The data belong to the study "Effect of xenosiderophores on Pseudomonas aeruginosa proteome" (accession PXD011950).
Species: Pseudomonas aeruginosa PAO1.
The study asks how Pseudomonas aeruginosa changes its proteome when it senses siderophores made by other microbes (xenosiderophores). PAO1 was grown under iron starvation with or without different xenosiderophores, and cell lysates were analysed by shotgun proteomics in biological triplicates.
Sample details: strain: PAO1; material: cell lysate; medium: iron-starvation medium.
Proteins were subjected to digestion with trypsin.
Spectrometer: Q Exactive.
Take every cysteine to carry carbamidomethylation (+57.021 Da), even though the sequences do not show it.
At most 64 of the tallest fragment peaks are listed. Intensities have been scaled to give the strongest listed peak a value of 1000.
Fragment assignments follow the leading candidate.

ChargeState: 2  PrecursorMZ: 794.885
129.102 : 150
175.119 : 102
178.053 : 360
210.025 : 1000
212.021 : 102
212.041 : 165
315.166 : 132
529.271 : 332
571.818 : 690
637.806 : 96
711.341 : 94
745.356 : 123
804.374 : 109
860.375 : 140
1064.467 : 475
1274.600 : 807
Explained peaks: y1 +R (175.119) | y4 +EQP (529.271) | y6 +TD (745.356) | y7 +D (860.375) | y9 +GF (1064.467) | y11 +PL (1274.600) | y11++ (637.806) | b3 +KGE (315.166)
Assignment: KGEPLGFDTDEQPR, probable
Intensity explained: 45%
Cleavages seen: 6 of 13
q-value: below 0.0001
Observed mass: 1587.755 Da
Order not fixed by the main ion series: K1-E3, P4-L5, G6-F7, T9-D10, E11-P13